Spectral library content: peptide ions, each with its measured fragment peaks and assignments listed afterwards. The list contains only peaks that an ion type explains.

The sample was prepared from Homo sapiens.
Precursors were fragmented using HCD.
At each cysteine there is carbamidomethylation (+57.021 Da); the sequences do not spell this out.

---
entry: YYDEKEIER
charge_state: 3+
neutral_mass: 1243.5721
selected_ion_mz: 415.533
data:
- {mz: 136.0765, intensity: 999, label: "Y immonium"}
- {mz: 175.1199, intensity: 127, label: "y1"}
- {mz: 217.0834, intensity: 45, label: "int(DE-CO)"}
- {mz: 245.0771, intensity: 36, label: "int(DE)"}
- {mz: 251.1036, intensity: 38, label: "int(YD-CO)"}
- {mz: 279.0987, intensity: 60, label: "int(YD)"}
- {mz: 299.1404, intensity: 191, label: "a2"}
- {mz: 304.1630, intensity: 94, label: "y2"}
- {mz: 327.1343, intensity: 21, label: "b2"}
- {mz: 329.1830, intensity: 44, label: "y5-NH3^2+"}
- {mz: 337.6971, intensity: 96, label: "y5^2+"}
- {mz: 393.2135, intensity: 195, label: "y6-H2O^2+"}
- {mz: 402.2184, intensity: 133, label: "y6^2+"}
- {mz: 417.2475, intensity: 172, label: "y3"}
- {mz: 442.1613, intensity: 25, label: "b3"}
- {mz: 450.7267, intensity: 27, label: "y7-H2O^2+"}
- {mz: 459.7322, intensity: 269, label: "y7^2+"}
- {mz: 528.2802, intensity: 46, label: "y4-H2O"}
- {mz: 532.2573, intensity: 35, label: "y8-H2O^2+"}
- {mz: 541.2645, intensity: 350, label: "y8^2+"}
- {mz: 546.2913, intensity: 323, label: "y4"}
- {mz: 674.3872, intensity: 138, label: "y5"}
- {mz: 803.4279, intensity: 90, label: "y6"}
- {mz: 918.4592, intensity: 70, label: "y7"}
Confidence: 0.99

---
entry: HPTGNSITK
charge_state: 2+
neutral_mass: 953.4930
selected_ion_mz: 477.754
data:
- {mz: 70.0659, intensity: 183, label: "P immonium"}
- {mz: 74.0607, intensity: 56, label: "T immonium"}
- {mz: 84.0814, intensity: 136, label: "K-NH3 immonium"}
- {mz: 86.0970, intensity: 153, label: "L/I immonium"}
- {mz: 110.0716, intensity: 999, label: "H immonium"}
- {mz: 129.1024, intensity: 264, label: "y1-H2O"}
- {mz: 130.0864, intensity: 95, label: "y1-NH3"}
- {mz: 147.1129, intensity: 214, label: "y1"}
- {mz: 201.1234, intensity: 54, label: "int(SI)"}
- {mz: 235.1190, intensity: 468, label: "b2"}
- {mz: 248.1603, intensity: 200, label: "y2"}
- {mz: 409.2240, intensity: 411, label: "y8^2+"}
- {mz: 619.3397, intensity: 76, label: "y6"}
- {mz: 689.3384, intensity: 73, label: "b7-H2O"}
- {mz: 702.3761, intensity: 81, label: "y7-H2O"}
- {mz: 707.3464, intensity: 59, label: "b7"}
- {mz: 720.3881, intensity: 205, label: "y7"}
- {mz: 817.4405, intensity: 519, label: "y8"}
Confidence: 0.99